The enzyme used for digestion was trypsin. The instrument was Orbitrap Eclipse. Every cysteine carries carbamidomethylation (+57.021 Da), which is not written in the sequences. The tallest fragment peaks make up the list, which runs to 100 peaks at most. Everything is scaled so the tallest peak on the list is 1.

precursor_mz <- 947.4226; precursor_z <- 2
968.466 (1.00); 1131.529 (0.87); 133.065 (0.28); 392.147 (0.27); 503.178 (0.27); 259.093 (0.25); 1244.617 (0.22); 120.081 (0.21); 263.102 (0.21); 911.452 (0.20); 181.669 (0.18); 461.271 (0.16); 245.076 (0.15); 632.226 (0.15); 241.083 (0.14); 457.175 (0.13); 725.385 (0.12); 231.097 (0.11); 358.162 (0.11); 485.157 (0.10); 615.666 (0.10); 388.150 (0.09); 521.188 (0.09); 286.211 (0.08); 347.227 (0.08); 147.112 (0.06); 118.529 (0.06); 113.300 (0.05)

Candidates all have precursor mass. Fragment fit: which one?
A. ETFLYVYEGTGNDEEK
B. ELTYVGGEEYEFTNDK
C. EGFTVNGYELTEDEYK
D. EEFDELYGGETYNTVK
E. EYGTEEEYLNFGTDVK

Answer: D (EEFDELYGGETYNTVK).

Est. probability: 99%
Explained peaks:
* 968.47 = y9
* 1131.53 = y10
* 392.15 = internal EFD
* 503.18 = b4-H2O
* 259.09 = b2
* 1244.62 = y11
* 120.08 = imm F
* 263.10 = internal FD
* 911.45 = y8
* 461.27 = y4
* 245.08 = internal DE
* 632.23 = b5-H2O
* 241.08 = b2-H2O
* 725.39 = y6
* 231.10 = a2
* 358.16 = internal DEL
* 388.15 = b3-H2O
* 521.19 = b4
* 347.23 = y3
* 147.11 = y1